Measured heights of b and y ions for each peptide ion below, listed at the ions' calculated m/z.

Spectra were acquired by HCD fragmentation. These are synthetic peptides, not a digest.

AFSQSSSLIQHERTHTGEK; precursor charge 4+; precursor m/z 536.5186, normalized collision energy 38
147.113	33	y1
219.113	54	b2
276.155	4	y2
306.145	9	b3
333.177	38	y3
414.720	4	y7++
434.225	53	y4
479.241	8	y8++
547.771	53	y9++
571.283	12	y5
593.796	10	b11++
611.800	51	y10++
668.342	75	y11++
672.331	10	y6
724.884	38	y12++
768.400	69	y13++
811.916	45	y14++
828.432	26	y7
855.421	100	b15++
957.475	25	y8
1094.534	46	y9
1222.592	28	y10
1335.676	9	y11

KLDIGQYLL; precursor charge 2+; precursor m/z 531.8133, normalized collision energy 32
132.102	59	y1
245.186	28	y2
328.192	8	b6++
357.213	6	b3
470.297	11	b4
527.319	10	b5
655.377	77	b6
818.441	100	b7
931.525	17	b8

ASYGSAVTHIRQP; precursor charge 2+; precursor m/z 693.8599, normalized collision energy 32
116.071	12	y1
159.076	11	b2
244.129	4	y2
376.214	8	y6++
379.161	14	b4
400.230	47	y3
461.267	11	y8++
466.193	5	b5
504.783	12	y9++
513.314	37	y4
533.294	31	y10++
537.230	5	b6
572.299	10	b11++
614.825	47	y11++
636.328	19	b12++
650.373	50	y5
658.341	21	y12++
751.421	100	y6
850.489	43	y7
874.405	12	b9
921.526	34	y8
987.489	10	b10
1008.559	28	y9
1065.580	60	y10
1143.591	5	b11
1228.643	9	y11

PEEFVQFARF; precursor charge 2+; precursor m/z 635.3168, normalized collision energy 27
227.103	100	b2
322.187	12	y2
356.145	72	b3
393.224	20	y3
503.214	44	b4
540.293	40	y4
552.777	40	b9++
602.282	20	b5
668.352	84	y5
730.341	8	b6
767.420	60	y6
914.488	56	y7
1043.531	96	y8
1172.573	40	y9